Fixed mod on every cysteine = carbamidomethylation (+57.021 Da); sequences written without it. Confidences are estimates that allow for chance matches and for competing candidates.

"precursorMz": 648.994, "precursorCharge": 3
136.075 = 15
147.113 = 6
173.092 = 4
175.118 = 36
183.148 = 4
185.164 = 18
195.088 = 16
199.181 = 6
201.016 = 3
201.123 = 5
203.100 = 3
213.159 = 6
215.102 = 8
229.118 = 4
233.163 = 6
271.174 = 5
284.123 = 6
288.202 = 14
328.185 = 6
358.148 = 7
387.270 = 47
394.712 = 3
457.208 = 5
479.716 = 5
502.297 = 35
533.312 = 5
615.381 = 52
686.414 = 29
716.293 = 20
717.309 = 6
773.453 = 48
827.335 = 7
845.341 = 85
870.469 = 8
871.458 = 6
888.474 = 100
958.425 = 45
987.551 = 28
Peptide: GHYTEGAELVDSALDVIR (prob. 99%)
PTMs: none | Molecular formula: C84H133N23O30 | Calculated monoisotopic mass: 1943.9589 Da | Share of listed intensity explained: 92% | Backbone bonds with an ion: 13 of 17 | Observed mass: 1943.960 Da
Peak labels: y_1 175.118, y_2 288.202, y_3 387.270, y_4 502.297, y_5 615.381, y_6 686.414, y_7 773.453, y_8 888.474, y_9 987.551, b_2 195.088, b_3 358.148, b_7 716.293, b_8 845.341, b_9 958.425, b_9(2+) 479.716, y_2-NH3 271.174, y_8-H2O 870.469, y_8-NH3 871.458, b_8-H2O 827.335, int(LV-CO) 185.164, int(LD-CO) 201.123, int(LV) 213.159, int(VD) 215.102, int(LD) 229.118, int(LVD) 328.185, imm Y 136.075

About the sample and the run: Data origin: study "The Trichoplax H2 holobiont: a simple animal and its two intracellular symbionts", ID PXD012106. This sample is of Trichoplax sp. H2 origin. Sample conditions: material: whole animals. Proteins were cut into peptides with trypsin. Instrument used: Q Exactive. Fragmentation used: HCD.